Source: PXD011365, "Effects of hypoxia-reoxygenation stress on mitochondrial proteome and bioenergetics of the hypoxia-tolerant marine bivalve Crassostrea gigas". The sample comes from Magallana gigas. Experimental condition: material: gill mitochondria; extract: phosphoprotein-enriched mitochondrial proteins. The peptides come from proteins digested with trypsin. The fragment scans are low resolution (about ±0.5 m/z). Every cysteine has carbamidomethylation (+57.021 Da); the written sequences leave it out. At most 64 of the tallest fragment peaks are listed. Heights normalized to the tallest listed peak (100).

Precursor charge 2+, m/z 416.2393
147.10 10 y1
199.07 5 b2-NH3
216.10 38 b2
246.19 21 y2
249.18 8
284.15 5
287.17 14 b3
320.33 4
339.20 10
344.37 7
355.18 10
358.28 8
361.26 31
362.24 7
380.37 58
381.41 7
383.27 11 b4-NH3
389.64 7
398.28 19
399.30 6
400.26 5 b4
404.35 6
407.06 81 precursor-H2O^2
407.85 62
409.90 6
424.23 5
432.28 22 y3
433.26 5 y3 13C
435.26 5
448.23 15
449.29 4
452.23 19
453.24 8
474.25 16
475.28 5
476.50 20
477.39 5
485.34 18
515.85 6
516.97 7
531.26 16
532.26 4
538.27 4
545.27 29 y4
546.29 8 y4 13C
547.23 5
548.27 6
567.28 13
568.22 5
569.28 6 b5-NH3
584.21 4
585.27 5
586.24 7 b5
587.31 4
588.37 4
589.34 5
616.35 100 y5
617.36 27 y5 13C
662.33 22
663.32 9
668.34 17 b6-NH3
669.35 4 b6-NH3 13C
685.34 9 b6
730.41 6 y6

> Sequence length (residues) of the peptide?
Its length is 7 residues.

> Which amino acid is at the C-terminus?
Lysine (K).

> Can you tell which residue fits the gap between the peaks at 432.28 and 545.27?
The gap comes to 112.99. The residue that fits is leucine or isoleucine (L/I), residue mass 113.08.

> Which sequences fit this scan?
TNALWVK
Confidence: high
Also possible: none

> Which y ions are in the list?
y1, y2, y3, y4, y5 and y6.

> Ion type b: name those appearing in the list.
b2, b3, b4, b5 and b6.